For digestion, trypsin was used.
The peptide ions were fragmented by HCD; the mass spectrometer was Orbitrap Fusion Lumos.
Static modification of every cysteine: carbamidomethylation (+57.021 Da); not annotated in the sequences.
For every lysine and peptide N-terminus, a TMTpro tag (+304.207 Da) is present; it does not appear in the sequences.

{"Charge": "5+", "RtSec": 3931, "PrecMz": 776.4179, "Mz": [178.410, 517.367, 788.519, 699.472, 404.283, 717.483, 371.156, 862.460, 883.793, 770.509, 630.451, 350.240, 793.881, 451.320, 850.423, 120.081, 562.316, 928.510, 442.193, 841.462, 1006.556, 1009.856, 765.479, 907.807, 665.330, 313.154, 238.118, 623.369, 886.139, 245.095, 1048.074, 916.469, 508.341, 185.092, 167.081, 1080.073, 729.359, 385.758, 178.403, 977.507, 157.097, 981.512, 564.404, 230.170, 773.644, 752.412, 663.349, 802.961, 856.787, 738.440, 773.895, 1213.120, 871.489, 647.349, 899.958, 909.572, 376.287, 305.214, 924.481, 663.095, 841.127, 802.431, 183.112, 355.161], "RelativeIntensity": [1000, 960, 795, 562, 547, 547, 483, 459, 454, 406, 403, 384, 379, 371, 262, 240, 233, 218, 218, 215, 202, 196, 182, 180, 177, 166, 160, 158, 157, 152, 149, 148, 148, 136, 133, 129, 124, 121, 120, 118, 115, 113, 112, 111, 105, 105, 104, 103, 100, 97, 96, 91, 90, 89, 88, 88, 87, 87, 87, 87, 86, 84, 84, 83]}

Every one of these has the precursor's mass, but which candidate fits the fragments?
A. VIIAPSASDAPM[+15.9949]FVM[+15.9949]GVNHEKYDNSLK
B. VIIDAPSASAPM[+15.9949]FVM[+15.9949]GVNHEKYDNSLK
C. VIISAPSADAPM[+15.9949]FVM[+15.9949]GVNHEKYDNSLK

The answer is C. Matched b and y fragment ions: 14 for A, 14 for B and 16 for C.

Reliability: firm, 99%
Ion assignments: 120.081 = imm(F); 157.097 = internal GV; 167.081 = internal PS-H2O; 185.092 = internal PS; 245.095 = internal PM[+15.9949]; 305.214 = cleaved tag; 355.161 = internal ADAP; 371.156 = internal PSAD; 376.287 = a1; 404.283 = b1; 442.193 = internal PSADA; 451.320 = y1; 517.367 = b2; 564.404 = y2; 630.451 = b3; 699.472 = b4-H2O; 717.483 = b4; 738.440 = y7++; 765.479 = y4; 770.509 = b5-H2O; 788.519 = b5; 802.431 = y15+++; 802.961 = y8++; 871.489 = y9++; 883.793 = y17+++; 928.510 = y10++; 1006.556 = y12++; 1048.074 = y13-CH4SO++; 1080.073 = y13++